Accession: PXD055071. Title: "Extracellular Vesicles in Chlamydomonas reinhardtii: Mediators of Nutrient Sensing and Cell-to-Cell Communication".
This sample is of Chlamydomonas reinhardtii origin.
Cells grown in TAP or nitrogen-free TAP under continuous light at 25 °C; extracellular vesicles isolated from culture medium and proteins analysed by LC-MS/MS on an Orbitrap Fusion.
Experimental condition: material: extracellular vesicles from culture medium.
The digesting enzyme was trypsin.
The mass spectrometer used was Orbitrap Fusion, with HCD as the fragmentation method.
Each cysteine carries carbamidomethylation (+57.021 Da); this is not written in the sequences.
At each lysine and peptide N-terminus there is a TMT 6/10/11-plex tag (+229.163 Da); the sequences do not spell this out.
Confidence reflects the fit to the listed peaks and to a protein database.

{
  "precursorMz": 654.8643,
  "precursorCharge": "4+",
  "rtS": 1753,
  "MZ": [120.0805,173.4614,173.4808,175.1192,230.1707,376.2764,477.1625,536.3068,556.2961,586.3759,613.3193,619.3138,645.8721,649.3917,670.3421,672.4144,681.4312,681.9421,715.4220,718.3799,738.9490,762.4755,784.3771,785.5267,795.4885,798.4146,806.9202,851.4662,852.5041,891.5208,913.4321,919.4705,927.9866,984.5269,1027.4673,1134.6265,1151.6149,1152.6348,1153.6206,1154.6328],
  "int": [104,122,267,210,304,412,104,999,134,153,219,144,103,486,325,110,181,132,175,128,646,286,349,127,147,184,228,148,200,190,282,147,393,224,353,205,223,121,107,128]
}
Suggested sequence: YYGGNENIDKIELLCK
Est. probability: 99%
Chemical formula: C109[13C]12H193N24[15N]3O34S | Monoisotopic mass: 2615.4238 Da | Mass error: +1.7 ppm | Species: Chlamydomonas reinhardtii | Precursor neutral mass: 2615.428 Da
Matched peaks:
376.2764 → y1
536.3068 → y2
649.3917 → y3
762.4755 → y4
891.5208 → y5
681.4312 → y7++
738.9490 → y8++
795.4885 → y9++
852.5041 → y10++
556.2961 → b2
613.3193 → b3
670.3421 → b4
784.3771 → b5
913.4321 → b6
1027.4673 → b7
806.9202 → b10++
927.9866 → b12++
984.5269 → b13++
798.4146 → b10-NH3++
919.4705 → b12-NH3++
586.3759 → internal IDK
715.4220 → internal DKIE
230.1707 → whole tag